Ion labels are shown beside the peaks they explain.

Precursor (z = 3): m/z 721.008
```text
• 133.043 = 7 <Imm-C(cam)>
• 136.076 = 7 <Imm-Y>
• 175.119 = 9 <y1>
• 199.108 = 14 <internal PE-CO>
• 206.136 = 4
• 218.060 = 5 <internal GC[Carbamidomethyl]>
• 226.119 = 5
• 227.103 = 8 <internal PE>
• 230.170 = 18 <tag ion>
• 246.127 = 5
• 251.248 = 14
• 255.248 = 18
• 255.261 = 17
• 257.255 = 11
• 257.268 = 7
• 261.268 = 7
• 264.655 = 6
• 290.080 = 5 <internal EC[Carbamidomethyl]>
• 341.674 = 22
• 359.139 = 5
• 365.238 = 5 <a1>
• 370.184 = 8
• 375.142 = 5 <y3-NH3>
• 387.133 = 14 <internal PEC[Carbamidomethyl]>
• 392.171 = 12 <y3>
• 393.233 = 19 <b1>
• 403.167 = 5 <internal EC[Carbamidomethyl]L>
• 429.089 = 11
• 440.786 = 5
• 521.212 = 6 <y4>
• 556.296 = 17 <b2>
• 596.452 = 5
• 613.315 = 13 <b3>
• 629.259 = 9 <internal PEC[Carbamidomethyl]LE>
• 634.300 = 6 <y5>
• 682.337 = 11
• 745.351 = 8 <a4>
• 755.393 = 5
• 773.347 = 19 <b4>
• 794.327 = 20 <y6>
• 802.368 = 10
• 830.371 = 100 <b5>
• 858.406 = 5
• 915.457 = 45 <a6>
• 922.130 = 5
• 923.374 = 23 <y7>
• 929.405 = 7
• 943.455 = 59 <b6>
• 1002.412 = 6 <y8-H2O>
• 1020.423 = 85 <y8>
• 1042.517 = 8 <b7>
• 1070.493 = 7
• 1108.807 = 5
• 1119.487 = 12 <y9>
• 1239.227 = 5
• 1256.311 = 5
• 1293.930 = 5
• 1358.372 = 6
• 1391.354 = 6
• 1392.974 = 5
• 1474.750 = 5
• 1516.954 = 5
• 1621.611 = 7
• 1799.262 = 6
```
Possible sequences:
1. [TMT6plex]-YYGC[Carbamidomethyl]GLVVPEC[Carbamidomethyl]LEGC[Carbamidomethyl]R [99%]
Chemical formula: C90[13C]4H146N23[15N]O28S3
Matched intensity: 68%
Cleavages seen: 14 of 15
Source protein: Arsenite methyltransferase (A0A3Q2GNH6)
Precursor neutral mass: 2160.002 Da

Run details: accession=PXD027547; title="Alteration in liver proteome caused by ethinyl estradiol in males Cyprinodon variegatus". Organism(s): Cyprinodon variegatus. Sample details: run type: fraction series; material: liver; sex: male; TMT mix: 5 ethinyl estradiol 100 ng/L pools and 5 solvent control (DMSO) pools; time: 7 days exposure. The digest was prepared with trypsin. The spectra were recorded on LTQ Orbitrap Elite.